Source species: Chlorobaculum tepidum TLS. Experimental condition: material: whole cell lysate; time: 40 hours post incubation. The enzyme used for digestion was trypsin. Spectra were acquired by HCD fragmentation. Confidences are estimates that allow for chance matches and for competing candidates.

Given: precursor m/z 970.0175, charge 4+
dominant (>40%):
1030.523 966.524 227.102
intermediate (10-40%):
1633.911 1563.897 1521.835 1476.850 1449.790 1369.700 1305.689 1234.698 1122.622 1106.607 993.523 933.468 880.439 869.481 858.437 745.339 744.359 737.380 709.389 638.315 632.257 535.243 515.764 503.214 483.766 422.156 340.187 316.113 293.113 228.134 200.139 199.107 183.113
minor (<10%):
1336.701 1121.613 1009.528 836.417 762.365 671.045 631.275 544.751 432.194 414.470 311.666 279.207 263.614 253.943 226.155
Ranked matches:
* QVYEELLASGAIKPKPEIDEALLPELPPSVQEVM(ox)K (confidence 60%)
Marked peaks: {"a2": 200.139, "b2": 228.134, "internal-DEA": 316.113, "internal-PEI": 340.187, "internal-YEE": 422.156, "y9-CH4SO^2": 483.766, "b4-NH3": 503.214, "y9^2": 515.764, "b5-H2O": 631.275, "b5-NH3": 632.257, "internal-PPSVQE": 638.315, "b6-H2O": 744.359, "b6-NH3": 745.339, "b6": 762.365, "y7": 836.417, "y8": 933.468, "y9-CH4SO": 966.524, "y9": 1030.523, "y12": 1369.700}